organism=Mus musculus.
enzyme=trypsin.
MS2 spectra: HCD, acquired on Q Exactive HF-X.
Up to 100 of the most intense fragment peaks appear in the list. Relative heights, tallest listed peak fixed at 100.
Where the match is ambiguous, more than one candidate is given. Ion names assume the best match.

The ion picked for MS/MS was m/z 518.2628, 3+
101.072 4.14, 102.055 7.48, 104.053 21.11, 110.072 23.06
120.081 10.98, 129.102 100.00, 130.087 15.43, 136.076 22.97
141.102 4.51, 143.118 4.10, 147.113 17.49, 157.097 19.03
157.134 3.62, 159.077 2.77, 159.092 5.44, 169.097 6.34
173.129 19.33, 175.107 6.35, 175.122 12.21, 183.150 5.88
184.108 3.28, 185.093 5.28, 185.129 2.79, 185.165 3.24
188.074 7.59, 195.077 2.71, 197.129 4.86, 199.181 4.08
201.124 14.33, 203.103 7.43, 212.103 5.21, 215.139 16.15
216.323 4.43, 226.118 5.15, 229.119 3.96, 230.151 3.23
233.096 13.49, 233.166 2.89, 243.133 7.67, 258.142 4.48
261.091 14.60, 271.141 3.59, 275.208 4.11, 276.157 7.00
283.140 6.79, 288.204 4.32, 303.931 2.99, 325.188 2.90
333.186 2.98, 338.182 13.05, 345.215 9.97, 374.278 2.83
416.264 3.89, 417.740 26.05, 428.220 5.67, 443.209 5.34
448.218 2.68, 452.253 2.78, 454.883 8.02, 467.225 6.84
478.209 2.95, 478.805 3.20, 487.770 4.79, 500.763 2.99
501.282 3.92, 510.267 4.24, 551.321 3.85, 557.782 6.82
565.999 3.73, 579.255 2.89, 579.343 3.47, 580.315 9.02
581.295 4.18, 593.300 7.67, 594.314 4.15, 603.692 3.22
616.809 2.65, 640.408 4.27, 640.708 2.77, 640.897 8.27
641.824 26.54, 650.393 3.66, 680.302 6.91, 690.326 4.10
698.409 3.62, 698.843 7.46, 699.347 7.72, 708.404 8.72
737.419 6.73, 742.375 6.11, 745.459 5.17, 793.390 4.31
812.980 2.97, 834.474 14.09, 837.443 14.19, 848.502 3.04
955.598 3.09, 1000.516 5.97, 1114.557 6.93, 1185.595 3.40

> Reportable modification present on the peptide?
No modifications to list.

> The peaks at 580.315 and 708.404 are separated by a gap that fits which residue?
The gap amounts to 128.089; the matching residue is lysine (K) at residue mass 128.095.

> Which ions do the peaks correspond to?
175.122	y1 +R
338.182	y2 +Y
467.225	y3 +E
580.315	y4 +L
708.404	y5 +K
837.443	y6 +E
1000.516	y7 +Y
500.763	y7++
1114.557	y8 +N
557.782	y8++
1185.595	y9 +A
593.300	y9++
641.824	y10++ +P
428.220	y10+++
698.843	y11++ +N
157.097	b2 +GV
271.141	b3 +N
690.326	y11-NH3++
129.102	a2
283.140	int NPA
102.055	imm E
136.076	imm Y
699.347	y11++ M+1

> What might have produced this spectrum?
GVNPANYEKLEYR
Confidence: near certain, 99%